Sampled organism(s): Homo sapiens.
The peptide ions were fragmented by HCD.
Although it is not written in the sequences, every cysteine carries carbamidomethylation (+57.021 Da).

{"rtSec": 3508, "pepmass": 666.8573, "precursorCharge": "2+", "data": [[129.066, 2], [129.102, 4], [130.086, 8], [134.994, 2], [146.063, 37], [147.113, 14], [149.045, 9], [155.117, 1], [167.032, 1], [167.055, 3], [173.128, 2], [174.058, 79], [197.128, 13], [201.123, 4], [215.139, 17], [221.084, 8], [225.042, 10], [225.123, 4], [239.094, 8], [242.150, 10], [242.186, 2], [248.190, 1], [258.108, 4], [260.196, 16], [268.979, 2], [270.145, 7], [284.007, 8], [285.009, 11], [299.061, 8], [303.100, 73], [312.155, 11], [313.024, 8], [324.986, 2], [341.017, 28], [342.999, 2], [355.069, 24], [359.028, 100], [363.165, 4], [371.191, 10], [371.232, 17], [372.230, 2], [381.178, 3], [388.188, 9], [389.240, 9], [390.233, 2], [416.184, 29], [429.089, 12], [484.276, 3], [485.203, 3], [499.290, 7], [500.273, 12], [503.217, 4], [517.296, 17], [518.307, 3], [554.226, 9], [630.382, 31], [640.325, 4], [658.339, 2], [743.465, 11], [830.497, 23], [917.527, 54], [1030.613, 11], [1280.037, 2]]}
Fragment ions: {"147.113": "y1+", "260.196": "y2+", "389.240": "y3+", "517.296": "y4+", "630.382": "y5+", "743.465": "y6+", "830.497": "y7+", "917.527": "y8+", "1030.613": "y9+", "174.058": "b1+", "303.100": "b2+", "416.184": "b3+", "503.217": "b4+", "129.102": "y1-H2O+", "130.086": "y1-NH3+", "242.186": "y2-H2O+", "371.232": "y3-H2O+", "499.290": "y4-H2O+", "500.273": "y4-NH3+", "485.203": "b4-H2O+", "146.063": "a1+", "388.188": "a3+", "658.339": "precursor-NH3++", "173.128": "internal-IS-CO", "201.123": "internal-IS", "242.150": "internal-LQ", "258.108": "internal-QE", "371.191": "internal-LQE", "484.276": "internal-ILQE"}
Proposed peptides:
  [Acetyl]-MEISSILQELK - 99%
Elemental formula: C58H101N13O20S
Bonds covered: 10 of 10
Observed mass: 1331.700 Da
Order taken from the database: none